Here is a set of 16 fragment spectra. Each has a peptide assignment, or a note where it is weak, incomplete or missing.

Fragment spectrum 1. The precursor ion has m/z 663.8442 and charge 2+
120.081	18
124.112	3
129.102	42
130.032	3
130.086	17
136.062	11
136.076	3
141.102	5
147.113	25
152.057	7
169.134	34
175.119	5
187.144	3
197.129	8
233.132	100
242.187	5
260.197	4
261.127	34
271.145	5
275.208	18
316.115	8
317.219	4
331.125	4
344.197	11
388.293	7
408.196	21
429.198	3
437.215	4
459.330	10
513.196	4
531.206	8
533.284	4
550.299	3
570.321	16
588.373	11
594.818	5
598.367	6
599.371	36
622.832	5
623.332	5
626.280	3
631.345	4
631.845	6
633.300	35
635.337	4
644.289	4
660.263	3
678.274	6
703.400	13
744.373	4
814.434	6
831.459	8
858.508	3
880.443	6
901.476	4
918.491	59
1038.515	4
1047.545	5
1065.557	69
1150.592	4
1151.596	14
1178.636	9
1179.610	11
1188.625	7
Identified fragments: {"147.113": "y1 +K", "275.208": "y2 +K", "388.293": "y3 +L", "459.330": "y4 +A", "588.373": "y5 +E", "703.400": "y6 +D", "831.459": "y7 +Q", "918.491": "y8 +S", "1065.557": "y9 +F", "533.284": "y9++", "1178.636": "y10 +L", "261.127": "b2 +M(+15.99)L", "408.196": "b3 +F", "129.102": "y1-H2O", "130.086": "y1-NH3", "814.434": "y7-NH3", "1047.545": "y9-H2O", "197.129": "b2-CH4SO", "344.197": "b3-CH4SO", "233.132": "a2", "631.345": "parent-CH4SO++", "242.187": "LK internal", "316.115": "DEA internal", "331.125": "SQD internal", "429.198": "DEAL internal", "120.081": "F immonium", "631.845": "parent-CH4SO++ 13C"}
What it could be:
- M(+15.99)LFSQDEALKK with an M+1 precursor - high, 99%
PTMs: oxidation on M1 | Residues the ladder does not order: none

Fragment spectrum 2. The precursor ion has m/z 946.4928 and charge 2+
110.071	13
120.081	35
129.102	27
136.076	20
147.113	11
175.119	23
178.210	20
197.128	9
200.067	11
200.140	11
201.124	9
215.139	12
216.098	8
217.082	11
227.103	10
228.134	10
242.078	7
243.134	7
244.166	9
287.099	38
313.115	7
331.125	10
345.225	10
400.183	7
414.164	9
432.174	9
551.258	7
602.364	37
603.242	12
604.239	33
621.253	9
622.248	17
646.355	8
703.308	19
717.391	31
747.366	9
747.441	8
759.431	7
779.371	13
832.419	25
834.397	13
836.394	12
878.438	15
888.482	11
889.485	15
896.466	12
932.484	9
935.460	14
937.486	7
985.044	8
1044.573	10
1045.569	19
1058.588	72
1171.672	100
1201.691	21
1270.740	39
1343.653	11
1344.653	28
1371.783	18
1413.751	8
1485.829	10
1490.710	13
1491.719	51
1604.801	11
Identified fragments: {"175.119": "y1 +R", "602.364": "y5", "717.391": "y6 +D", "832.419": "y7 +D", "1058.588": "y9 +IL", "1171.672": "y10 +L", "1270.740": "y11 +V", "1371.783": "y12 +T", "1485.829": "y13 +N", "621.253": "b5", "603.242": "b5-H2O", "937.486": "parent-NH3++", "201.124": "TV internal", "215.139": "LE-CO internal", "216.098": "NT internal", "217.082": "TD internal", "243.134": "LE internal", "313.115": "TDN-H2O internal", "331.125": "TDN internal", "432.174": "TDNT internal", "120.081": "F immonium", "604.239": "b5-H2O 13C", "622.248": "b5 13C"}
What it could be:
- (+42.01)-FTDNTVLILDDGKLER with an M+1 precursor - fairly high, 90%
- (+42.01)-FTDN(+0.98)TVLILDDGKLER - very low, 5%
The extra dalton could be deamidation or an isotope peak.
PTMs: acetylation on the N-terminus | Residues the ladder does not order: F1-D3, G12-E15

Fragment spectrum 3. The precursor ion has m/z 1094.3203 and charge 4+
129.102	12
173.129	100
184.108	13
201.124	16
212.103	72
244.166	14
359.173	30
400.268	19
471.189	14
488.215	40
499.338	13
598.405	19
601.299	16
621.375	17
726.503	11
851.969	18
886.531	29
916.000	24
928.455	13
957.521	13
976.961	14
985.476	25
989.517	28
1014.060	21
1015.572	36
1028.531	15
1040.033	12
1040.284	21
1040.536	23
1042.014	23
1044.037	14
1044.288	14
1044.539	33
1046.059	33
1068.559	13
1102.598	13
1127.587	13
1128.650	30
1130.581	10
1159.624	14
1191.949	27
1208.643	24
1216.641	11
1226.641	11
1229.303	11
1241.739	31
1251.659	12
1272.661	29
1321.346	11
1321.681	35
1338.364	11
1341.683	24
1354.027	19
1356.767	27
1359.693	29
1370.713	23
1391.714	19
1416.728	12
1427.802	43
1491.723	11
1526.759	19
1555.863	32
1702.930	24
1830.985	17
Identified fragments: {"244.166": "y2 +PK", "400.268": "y3 +R", "499.338": "y4 +V", "598.405": "y5 +V", "726.503": "y6 +K", "886.531": "y7 +C(+57.02)", "1015.572": "y8 +E", "1128.650": "y9 +L", "1241.739": "y10 +L", "621.375": "y10++", "1356.767": "y11 +D", "1427.802": "y12 +A", "1555.863": "y13 +Q", "1702.930": "y14 +F", "851.969": "y14++", "1830.985": "y15 +Q", "916.000": "y15++", "989.517": "y16++ +M(+15.99)", "1046.059": "y17++ +L", "1102.598": "y18++ +L", "1159.624": "y19++ +N", "1216.641": "y20++ +N", "1416.728": "y25++", "1229.303": "y32+++", "1321.346": "y34+++ +FE", "1391.714": "y36+++ +PN", "1044.037": "y36++++", "201.124": "b2 +SI", "129.102": "y1-H2O", "957.521": "y16-CH4SO++", "1014.060": "y17-CH4SO++", "173.129": "a2", "184.108": "PN-CO internal", "212.103": "PN internal", "359.173": "PNF internal", "488.215": "PNFE internal", "601.299": "PNFEI internal", "1044.288": "y36++++ 13C", "1044.539": "y36++++ 13C2", "1321.681": "y34+++ 13C"}
What it could be:
- SIPNFEIQELRVDGGASQNNLLM(+15.99)QFQADLLEC(+57.02)KVVRPK with an M+1 precursor - fairly high, 85%
PTMs: oxidation on M23 and carbamidomethylation on C32 | Residues the ladder does not order: S1-I2, P3-N4, F5-E6, I7-D13, G14-Q18, P37-K38

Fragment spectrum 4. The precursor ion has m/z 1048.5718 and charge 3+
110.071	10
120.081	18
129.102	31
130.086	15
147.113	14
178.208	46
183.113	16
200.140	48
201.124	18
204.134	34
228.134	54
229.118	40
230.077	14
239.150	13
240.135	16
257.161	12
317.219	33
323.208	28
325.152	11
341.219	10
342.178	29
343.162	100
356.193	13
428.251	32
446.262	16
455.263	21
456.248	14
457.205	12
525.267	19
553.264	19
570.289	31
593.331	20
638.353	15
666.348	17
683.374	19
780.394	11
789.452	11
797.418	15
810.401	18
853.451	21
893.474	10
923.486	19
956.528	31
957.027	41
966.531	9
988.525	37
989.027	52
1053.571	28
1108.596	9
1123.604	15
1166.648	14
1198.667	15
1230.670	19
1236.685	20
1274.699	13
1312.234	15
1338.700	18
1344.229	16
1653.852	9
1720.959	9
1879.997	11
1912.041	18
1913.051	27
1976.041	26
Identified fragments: {"147.113": "y1 +K", "204.134": "y2 +G", "317.219": "y3 +I", "446.262": "y4 +E", "593.331": "y5 +F", "853.451": "y7 +LM(+15.99)", "966.531": "y8 +I", "1053.571": "y9 +S", "1338.700": "y12 +GDI", "1653.852": "y15 +SDL", "229.118": "b2 +LD", "343.162": "b3 +N", "456.248": "b4 +I", "570.289": "b5 +N", "683.374": "b6 +I", "797.418": "b7 +N", "1166.648": "b10 +IQK", "1976.041": "b18", "988.525": "b18++", "129.102": "y1-H2O", "130.086": "y1-NH3", "428.251": "y4-H2O", "789.452": "y7-CH4SO", "1274.699": "y12-CH4SO", "1912.041": "y18-CH4SO", "325.152": "b3-H2O", "553.264": "b5-NH3", "666.348": "b6-NH3", "780.394": "b7-NH3", "893.474": "b8-NH3", "201.124": "a2", "200.140": "NI-CO internal", "228.134": "NI internal", "230.077": "DN internal", "257.161": "QK internal", "323.208": "KPP internal", "341.219": "INI internal", "342.178": "NIN internal", "356.193": "NIQ internal", "455.263": "NINI internal", "457.205": "DNIN internal", "525.267": "PPKSD internal", "638.353": "PPKSDL internal", "120.081": "F immonium", "989.027": "b18++ 13C", "1913.051": "y18-CH4SO 13C"}
What it could be:
- LDNININIQKPPKSDLGDISILM(+15.99)FEIGK with an M+2 precursor - low, 60%
- LDNININIQ(+0.98)KPPKSDLGDISILM(+15.99)FEIGK with an M+1 precursor - very low, 35%
The extra dalton could be deamidation or an isotope peak.

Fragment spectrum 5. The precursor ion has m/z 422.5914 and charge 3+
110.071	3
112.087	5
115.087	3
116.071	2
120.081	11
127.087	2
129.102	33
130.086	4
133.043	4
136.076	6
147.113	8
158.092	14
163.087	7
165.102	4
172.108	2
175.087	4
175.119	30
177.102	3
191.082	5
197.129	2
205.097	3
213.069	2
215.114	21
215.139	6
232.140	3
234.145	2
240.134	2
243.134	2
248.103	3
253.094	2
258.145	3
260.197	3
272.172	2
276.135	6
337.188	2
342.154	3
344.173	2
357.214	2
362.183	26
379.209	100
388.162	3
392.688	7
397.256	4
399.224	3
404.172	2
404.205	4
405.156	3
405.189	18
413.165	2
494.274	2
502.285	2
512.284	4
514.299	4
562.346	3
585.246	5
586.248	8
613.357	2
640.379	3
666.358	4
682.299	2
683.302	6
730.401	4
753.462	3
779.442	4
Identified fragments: -
What it could be: not identified

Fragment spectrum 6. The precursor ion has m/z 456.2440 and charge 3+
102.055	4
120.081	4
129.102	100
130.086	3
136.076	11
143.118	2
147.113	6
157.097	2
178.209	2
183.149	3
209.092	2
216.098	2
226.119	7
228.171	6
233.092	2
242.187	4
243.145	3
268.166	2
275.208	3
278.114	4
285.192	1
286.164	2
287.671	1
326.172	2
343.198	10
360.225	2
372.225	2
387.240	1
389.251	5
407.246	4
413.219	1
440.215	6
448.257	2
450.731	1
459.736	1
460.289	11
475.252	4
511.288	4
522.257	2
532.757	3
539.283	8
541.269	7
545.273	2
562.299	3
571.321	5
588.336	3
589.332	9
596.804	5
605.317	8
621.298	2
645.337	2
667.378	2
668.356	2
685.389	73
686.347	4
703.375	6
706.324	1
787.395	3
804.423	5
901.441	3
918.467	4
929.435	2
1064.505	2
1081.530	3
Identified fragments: {"147.113": "y1 +K", "275.208": "y2 +K", "389.251": "y3 +N", "460.289": "y4 +A", "589.332": "y5 +E", "703.375": "y6 +N", "804.423": "y7 +T", "918.467": "y8 +N", "459.736": "y8++", "1081.530": "y9 +Y", "541.269": "y9++", "605.317": "y10++ +K", "129.102": "y1-H2O", "130.086": "y1-NH3", "372.225": "y3-NH3", "571.321": "y5-H2O", "286.164": "y5-H2O++", "686.347": "y6-NH3", "787.395": "y7-NH3", "901.441": "y8-NH3", "450.731": "y8-H2O++", "1064.505": "y9-NH3", "532.757": "y9-NH3++", "596.804": "y10-NH3++", "216.098": "NT internal", "243.145": "NK internal", "278.114": "YN internal", "102.055": "E immonium", "136.076": "Y immonium"}
What it could be:
- (+42.01)-LKYNTNEANKK with an M+2 precursor - fairly high, 90%
PTMs: acetylation on the N-terminus | Residues the ladder does not order: none

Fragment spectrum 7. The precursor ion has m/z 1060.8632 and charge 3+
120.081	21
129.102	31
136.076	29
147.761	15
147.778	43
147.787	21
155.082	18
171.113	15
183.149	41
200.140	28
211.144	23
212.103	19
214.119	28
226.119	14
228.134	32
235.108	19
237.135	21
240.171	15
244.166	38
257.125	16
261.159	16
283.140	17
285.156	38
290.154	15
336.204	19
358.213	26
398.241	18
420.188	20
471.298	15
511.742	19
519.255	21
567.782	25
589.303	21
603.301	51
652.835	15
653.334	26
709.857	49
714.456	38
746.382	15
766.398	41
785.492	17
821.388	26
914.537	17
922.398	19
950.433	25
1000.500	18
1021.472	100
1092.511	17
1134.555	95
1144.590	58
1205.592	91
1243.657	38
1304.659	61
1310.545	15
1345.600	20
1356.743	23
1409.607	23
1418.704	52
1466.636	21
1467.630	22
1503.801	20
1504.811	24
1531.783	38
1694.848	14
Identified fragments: -
What it could be: not identified

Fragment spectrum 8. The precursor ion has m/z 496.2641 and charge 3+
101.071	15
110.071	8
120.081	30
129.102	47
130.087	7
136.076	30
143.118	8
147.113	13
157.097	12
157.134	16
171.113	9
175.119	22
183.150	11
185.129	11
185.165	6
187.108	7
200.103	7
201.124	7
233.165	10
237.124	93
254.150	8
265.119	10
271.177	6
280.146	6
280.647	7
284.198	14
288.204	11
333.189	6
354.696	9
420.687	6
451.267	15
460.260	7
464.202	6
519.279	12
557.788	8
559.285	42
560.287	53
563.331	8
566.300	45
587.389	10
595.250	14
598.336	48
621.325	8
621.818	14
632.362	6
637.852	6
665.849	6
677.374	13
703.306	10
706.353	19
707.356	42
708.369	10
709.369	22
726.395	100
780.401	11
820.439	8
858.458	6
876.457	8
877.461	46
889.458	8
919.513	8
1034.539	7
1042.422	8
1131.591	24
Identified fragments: {"175.119": "y1 +R", "288.204": "y2 +L", "563.331": "y4 +FQ", "677.374": "y5 +N", "919.513": "y7 +NK", "460.260": "y7++", "1034.539": "y8 +D", "1131.591": "y9 +P", "566.300": "y9++", "665.849": "y11++ +AQ", "271.177": "y2-NH3", "557.788": "y9-NH3++", "621.325": "y10-H2O++", "621.818": "y10-NH3++", "101.071": "Q immonium", "120.081": "F immonium"}
What it could be:
- (+42.01)-IAQPDNKNFQLR with an M+1 precursor - high, 99%
PTMs: acetylation on the N-terminus | Residues the ladder does not order: A2-Q3, N6-K7, F9-Q10

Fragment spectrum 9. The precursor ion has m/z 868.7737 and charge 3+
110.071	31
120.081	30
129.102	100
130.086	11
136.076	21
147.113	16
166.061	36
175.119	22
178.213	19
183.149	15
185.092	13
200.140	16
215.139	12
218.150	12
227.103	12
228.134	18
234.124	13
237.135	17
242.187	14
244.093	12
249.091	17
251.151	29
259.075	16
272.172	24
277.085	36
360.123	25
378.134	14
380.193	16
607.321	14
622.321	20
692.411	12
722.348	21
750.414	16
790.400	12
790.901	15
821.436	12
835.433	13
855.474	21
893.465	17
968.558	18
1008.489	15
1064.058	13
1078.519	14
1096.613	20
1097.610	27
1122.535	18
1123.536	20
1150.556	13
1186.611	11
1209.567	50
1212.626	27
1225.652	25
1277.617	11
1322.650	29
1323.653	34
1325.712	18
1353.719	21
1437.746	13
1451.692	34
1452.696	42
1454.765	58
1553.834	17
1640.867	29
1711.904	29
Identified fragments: {"175.119": "y1 +R", "692.411": "y5", "855.474": "y6 +Y", "968.558": "y7 +I", "1096.613": "y8 +Q", "1225.652": "y9 +E", "1353.719": "y10 +Q", "1454.765": "y11 +T", "1553.834": "y12 +V", "1640.867": "y13 +S", "1711.904": "y14 +A", "1064.058": "y18++", "277.085": "b2 +M(+15.99)E", "378.134": "b3 +T", "1437.746": "y11-NH3", "259.075": "b2-H2O", "360.123": "b3-H2O", "1186.611": "b12-CH4SO", "249.091": "a2", "120.081": "F immonium", "136.076": "Y immonium", "1097.610": "y8 13C"}
What it could be:
- M(+15.99)ETVSTNIASVTQEQIYKEFIR with an M+1 precursor - high, 99%
PTMs: oxidation on M1 | Residues the ladder does not order: M1-E2, S5-I8, K18-I21

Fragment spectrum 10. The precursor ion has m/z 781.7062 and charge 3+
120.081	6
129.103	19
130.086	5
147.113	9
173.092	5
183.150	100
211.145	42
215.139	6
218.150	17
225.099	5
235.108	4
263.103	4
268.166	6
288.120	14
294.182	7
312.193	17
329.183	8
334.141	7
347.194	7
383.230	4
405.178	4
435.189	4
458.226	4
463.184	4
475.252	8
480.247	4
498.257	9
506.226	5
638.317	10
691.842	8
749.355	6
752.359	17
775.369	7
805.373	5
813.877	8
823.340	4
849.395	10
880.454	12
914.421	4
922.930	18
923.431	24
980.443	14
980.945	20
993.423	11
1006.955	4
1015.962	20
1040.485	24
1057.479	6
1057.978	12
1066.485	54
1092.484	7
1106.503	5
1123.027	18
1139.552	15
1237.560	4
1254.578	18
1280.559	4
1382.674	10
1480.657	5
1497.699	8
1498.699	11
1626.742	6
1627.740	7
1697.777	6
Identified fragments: {"147.113": "y1 +K", "218.150": "y2 +A", "347.194": "y3 +E", "475.252": "y4 +Q", "638.317": "y5 +Y", "752.359": "y6 +N", "880.454": "y7 +K", "1040.485": "y8 +C(+57.02)", "1139.552": "y9 +V", "1254.578": "y10 +D", "1382.674": "y11 +K", "691.842": "y11++", "1497.699": "y12 +D", "749.355": "y12++", "1626.742": "y13 +E", "813.877": "y13++", "1697.777": "y14 +A", "849.395": "y14++", "922.930": "y15++ +F", "980.443": "y16++ +D", "1015.962": "y17++ +A", "1066.485": "y18++ +T", "1123.027": "y19++ +L", "211.145": "b2 +PL", "312.193": "b3 +T", "383.230": "b4 +A", "498.257": "b5 +D", "129.103": "y1-H2O", "130.086": "y1-NH3", "329.183": "y3-H2O", "458.226": "y4-NH3", "1237.560": "y10-NH3", "914.421": "y15-NH3++", "1006.955": "y17-H2O++", "1057.479": "y18-H2O++", "1057.978": "y18-NH3++", "294.182": "b3-H2O", "480.247": "b5-H2O", "183.150": "a2", "775.369": "parent-H2O+++", "173.092": "TA internal", "215.139": "LT internal", "235.108": "DF-CO internal", "263.103": "DF internal", "288.120": "TAD internal", "334.141": "ADF internal", "405.178": "ADFA internal", "435.189": "TADF internal", "463.184": "DFAE internal", "120.081": "F immonium", "923.431": "y15++ 13C", "980.945": "y16++ 13C", "1498.699": "y12 13C", "1627.740": "y13 13C"}
What it could be:
- PLTADFAEDKDVC(+57.02)KNYQEAK with an M+1 precursor - high, 99%
PTMs: carbamidomethylation on C13 | Residues the ladder does not order: none

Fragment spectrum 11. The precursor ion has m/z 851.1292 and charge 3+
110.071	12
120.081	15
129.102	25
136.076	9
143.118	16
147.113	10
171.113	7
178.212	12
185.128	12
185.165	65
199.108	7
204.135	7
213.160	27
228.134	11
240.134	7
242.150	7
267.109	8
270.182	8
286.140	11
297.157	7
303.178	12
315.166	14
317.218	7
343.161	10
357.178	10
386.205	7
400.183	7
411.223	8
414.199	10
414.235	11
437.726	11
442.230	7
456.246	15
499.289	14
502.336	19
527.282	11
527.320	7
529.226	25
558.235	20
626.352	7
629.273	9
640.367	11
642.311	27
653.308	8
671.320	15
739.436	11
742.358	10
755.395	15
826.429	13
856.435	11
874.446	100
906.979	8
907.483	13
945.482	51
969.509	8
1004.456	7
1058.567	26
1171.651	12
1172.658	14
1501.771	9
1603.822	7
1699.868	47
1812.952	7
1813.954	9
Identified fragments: {"147.113": "y1 +K", "204.135": "y2 +G", "317.218": "y3 +I", "502.336": "y5 +GK", "874.446": "y8 +PC(+57.02)D", "437.726": "y8++", "945.482": "y9 +A", "1058.567": "y10 +L", "1171.651": "y11 +L", "1501.771": "y14 +SNE", "1699.868": "y16 +PT", "1812.952": "y17 +L", "906.979": "y17++", "213.160": "b2 +IV", "270.182": "b3 +G", "442.230": "b5 +DG", "626.352": "b7 +IA", "739.436": "b8 +I", "129.102": "y1-H2O", "856.435": "y8-H2O", "185.165": "a2", "414.235": "a5", "143.118": "GI-CO internal", "171.113": "GI internal", "185.128": "IA internal", "199.108": "PT internal", "242.150": "GIA internal", "286.140": "DGI internal", "343.161": "GDGI internal", "357.178": "NEL internal", "400.183": "PTSN internal", "529.226": "PTSNE internal", "558.235": "PC(+57.02)DGK internal", "642.311": "PTSNEL internal", "671.320": "PC(+57.02)DGKI internal", "907.483": "y17++ 13C", "1172.658": "y11 13C", "1813.954": "y17 13C"}
What it could be:
- IVGDGIAILPTSNELLAPC(+57.02)DGKIGK - high, 99%
PTMs: carbamidomethylation on C19 | Error: -2.7 ppm | Residues the ladder does not order: I1-V2, D4-G5, I6-A7, P10-T11, S12-E14, P18-D20, G21-K22

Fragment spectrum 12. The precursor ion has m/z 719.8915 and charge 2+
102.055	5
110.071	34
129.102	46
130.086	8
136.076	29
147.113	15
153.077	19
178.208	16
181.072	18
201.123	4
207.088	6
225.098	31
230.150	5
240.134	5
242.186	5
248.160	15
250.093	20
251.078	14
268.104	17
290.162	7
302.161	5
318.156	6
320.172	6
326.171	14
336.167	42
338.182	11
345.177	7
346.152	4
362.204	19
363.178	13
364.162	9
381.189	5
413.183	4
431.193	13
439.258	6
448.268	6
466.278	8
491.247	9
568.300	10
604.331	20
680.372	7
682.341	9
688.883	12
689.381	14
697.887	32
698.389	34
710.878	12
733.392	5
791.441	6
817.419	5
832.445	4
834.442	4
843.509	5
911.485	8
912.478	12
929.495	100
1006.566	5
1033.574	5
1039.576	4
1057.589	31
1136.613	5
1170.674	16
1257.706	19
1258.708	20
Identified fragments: {"147.113": "y1 +K", "248.160": "y2 +T", "362.204": "y3 +N", "491.247": "y4 +E", "604.331": "y5 +L", "832.445": "y7 +ID", "929.495": "y8 +P", "1057.589": "y9 +K", "1170.674": "y10 +I", "1257.706": "y11 +S", "129.102": "y1-H2O", "130.086": "y1-NH3", "230.150": "y2-H2O", "345.177": "y3-NH3", "911.485": "y8-H2O", "1039.576": "y9-H2O", "326.171": "PID internal", "439.258": "PIDL internal", "568.300": "PIDLE internal", "682.341": "PIDLEN internal", "102.055": "E immonium", "110.071": "H immonium", "912.478": "y8-H2O 13C", "1258.708": "y11 13C"}
What it could be:
- (+42.01)-HSIKPIDLENTK with an M+2 precursor - high, 99%
PTMs: acetylation on the N-terminus | Residues the ladder does not order: I6-D7

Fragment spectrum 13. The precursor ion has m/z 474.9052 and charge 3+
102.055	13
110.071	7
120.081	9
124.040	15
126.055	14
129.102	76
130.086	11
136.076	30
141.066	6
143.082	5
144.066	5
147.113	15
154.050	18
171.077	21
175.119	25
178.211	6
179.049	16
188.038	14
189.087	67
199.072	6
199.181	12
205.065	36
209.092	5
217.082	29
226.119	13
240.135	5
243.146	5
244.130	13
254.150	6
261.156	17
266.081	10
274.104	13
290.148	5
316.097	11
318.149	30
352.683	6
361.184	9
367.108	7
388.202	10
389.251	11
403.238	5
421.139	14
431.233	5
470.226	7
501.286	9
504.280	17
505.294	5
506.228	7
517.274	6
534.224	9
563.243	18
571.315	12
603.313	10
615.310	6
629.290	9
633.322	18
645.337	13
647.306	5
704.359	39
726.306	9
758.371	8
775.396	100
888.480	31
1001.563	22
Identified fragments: {"147.113": "y1 +K", "261.156": "y2 +N", "389.251": "y3 +K", "504.280": "y4 +D", "633.322": "y5 +E", "704.359": "y6 +A", "352.683": "y6++", "775.396": "y7 +A", "388.202": "y7++", "888.480": "y8 +I", "1001.563": "y9 +L", "501.286": "y9++", "603.313": "y11++ +GM(+15.99)", "217.082": "b2 +SE", "274.104": "b3 +G", "421.139": "b4 +M(+15.99)", "534.224": "b5 +L", "647.306": "b6 +I", "129.102": "y1-H2O", "130.086": "y1-NH3", "243.146": "y2-H2O", "244.130": "y2-NH3", "615.310": "y5-H2O", "758.371": "y7-NH3", "571.315": "y11-CH4SO++", "199.072": "b2-H2O", "470.226": "b5-CH4SO", "189.087": "a2", "506.228": "a5", "143.082": "AA internal", "205.065": "GM(+15.99) internal", "318.149": "GM(+15.99)L internal", "431.233": "GM(+15.99)LI internal", "102.055": "E immonium"}
What it could be:
- SEGM(+15.99)LIAAEDKNK with an M+1 precursor - high, 99%
PTMs: oxidation on M4 | Residues the ladder does not order: S1-E2

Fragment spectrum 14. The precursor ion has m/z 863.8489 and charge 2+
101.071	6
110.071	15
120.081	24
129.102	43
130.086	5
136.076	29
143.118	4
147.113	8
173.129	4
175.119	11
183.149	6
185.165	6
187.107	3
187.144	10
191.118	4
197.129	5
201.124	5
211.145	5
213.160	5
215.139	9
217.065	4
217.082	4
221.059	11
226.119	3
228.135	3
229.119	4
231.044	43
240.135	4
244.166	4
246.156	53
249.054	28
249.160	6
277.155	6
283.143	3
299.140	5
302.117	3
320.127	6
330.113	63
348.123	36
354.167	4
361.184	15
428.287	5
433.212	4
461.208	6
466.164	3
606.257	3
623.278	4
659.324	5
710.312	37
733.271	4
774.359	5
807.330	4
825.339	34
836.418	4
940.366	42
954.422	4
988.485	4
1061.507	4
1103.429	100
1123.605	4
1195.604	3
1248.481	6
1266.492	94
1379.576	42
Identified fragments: {"175.119": "y1 +R", "246.156": "y2 +A", "361.184": "y3 +D", "710.312": "y6 +SFD", "825.339": "y7 +D", "940.366": "y8 +D", "1266.492": "y10 +YY", "1379.576": "y11 +L", "1103.429": "b9", "606.257": "y5-NH3", "807.330": "y7-H2O", "1248.481": "y10-H2O", "185.165": "VL-CO internal", "187.107": "SV internal", "213.160": "VL internal", "249.160": "LY-CO internal", "277.155": "LY internal", "120.081": "F immonium", "136.076": "Y immonium"}
What it could be:
- C(+57.02)SVLYYDDSFDDAR with an M+1 precursor - fairly high, 90%
PTMs: carbamidomethylation on C1 | Residues the ladder does not order: C1-V3, F10-D11

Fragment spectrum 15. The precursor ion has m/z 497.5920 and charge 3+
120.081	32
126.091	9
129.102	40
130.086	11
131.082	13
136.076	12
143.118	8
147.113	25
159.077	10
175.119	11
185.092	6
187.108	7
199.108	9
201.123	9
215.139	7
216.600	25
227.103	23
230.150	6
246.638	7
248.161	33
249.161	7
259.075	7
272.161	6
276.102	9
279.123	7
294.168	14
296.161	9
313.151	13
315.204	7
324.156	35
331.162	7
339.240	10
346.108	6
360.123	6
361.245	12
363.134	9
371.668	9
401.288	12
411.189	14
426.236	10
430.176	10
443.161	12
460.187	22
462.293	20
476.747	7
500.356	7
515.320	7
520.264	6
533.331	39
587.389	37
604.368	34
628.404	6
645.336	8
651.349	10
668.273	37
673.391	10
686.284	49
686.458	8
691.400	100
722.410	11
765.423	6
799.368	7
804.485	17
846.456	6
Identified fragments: {"147.113": "y1 +K", "248.161": "y2 +T", "361.245": "y3 +L", "462.293": "y4 +T", "533.331": "y5 +A", "604.368": "y6 +A", "691.400": "y7 +S", "804.485": "y8 +I", "276.102": "b2 +QM(+15.99)", "363.134": "b3 +S", "460.187": "b4 +P", "686.284": "b6 +PE", "799.368": "b7 +I", "129.102": "y1-H2O", "130.086": "y1-NH3", "230.150": "y2-H2O", "515.320": "y5-H2O", "673.391": "y7-H2O", "259.075": "b2-NH3", "346.108": "b3-NH3", "443.161": "b4-NH3", "668.273": "b6-H2O", "131.082": "SA-CO internal", "159.077": "SA internal", "185.092": "SP internal", "199.108": "PE-CO internal", "201.123": "IS internal", "215.139": "TL internal", "227.103": "PE internal", "272.161": "ISA internal", "324.156": "PPE internal", "331.162": "SAAT internal", "411.189": "SPPE internal", "249.161": "y2 13C"}
What it could be:
- QM(+15.99)SPPEISAATLTK with an M+1 precursor - high, 99%
PTMs: oxidation on M2 | Residues the ladder does not order: Q1-M2, P5-E6

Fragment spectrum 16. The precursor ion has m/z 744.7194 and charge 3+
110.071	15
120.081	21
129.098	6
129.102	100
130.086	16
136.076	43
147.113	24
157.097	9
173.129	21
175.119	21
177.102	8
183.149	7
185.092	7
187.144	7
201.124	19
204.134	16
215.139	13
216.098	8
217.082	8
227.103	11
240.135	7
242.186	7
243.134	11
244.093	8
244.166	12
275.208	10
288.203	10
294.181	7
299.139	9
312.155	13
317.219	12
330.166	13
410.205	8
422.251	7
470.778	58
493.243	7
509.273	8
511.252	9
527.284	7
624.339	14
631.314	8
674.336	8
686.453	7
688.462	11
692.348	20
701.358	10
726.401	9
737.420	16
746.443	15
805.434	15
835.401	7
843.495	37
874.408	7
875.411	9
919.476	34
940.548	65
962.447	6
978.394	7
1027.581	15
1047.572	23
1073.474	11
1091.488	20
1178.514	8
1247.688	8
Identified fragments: -
What it could be: none found

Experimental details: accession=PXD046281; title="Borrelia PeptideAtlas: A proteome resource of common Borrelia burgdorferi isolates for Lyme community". The sample was sourced from Borreliella burgdorferi. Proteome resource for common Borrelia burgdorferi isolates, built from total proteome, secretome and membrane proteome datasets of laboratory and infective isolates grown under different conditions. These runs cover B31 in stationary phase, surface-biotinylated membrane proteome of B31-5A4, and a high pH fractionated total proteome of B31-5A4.